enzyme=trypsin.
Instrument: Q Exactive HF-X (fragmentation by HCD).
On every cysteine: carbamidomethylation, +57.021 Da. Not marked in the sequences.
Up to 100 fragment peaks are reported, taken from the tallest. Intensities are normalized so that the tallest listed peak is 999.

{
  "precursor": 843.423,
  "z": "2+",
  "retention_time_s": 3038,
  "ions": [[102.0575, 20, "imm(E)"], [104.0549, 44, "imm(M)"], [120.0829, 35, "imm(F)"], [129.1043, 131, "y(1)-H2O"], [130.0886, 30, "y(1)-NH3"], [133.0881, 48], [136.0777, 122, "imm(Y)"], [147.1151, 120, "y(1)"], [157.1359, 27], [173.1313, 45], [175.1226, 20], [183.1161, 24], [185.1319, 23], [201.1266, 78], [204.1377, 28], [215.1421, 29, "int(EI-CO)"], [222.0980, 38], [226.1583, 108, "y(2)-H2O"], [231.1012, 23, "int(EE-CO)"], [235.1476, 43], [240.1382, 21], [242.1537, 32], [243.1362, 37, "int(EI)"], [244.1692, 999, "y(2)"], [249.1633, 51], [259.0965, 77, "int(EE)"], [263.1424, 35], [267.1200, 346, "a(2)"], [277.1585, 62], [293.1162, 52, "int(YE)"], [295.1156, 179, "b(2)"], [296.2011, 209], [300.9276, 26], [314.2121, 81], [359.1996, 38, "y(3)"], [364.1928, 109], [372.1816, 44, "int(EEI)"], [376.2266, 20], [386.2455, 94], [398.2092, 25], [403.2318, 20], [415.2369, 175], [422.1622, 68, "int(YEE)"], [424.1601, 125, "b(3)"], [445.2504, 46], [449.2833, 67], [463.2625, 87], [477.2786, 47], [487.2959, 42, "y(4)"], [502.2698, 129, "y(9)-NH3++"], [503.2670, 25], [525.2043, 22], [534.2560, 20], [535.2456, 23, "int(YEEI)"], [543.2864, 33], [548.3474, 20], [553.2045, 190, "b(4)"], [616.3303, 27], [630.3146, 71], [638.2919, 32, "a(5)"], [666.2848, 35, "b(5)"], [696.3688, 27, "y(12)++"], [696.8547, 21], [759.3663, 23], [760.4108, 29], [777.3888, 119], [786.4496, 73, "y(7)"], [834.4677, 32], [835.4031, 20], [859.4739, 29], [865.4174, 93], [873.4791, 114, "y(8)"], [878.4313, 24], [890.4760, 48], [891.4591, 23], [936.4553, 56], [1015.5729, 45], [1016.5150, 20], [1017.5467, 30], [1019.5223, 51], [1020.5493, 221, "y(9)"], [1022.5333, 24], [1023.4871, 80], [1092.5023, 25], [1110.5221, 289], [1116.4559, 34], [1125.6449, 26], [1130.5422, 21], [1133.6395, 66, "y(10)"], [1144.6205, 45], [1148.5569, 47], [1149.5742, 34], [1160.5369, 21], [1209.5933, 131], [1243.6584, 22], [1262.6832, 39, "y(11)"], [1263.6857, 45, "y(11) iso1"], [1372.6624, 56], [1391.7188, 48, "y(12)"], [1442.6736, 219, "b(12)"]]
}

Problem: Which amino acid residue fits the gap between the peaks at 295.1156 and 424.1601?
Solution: They sit 129.0445 apart, and that matches glutamate (E) (residue mass 129.0426).

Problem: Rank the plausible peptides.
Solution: MYEEIFSGLEKDPK [firm, 99%]

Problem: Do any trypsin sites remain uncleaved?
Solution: Missed sites: 1, after K11.

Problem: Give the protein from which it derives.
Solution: GTP cyclohydrolase 1 (folE, A0A1D2KB87, Brochothrix thermosphacta), residues 38 to 51.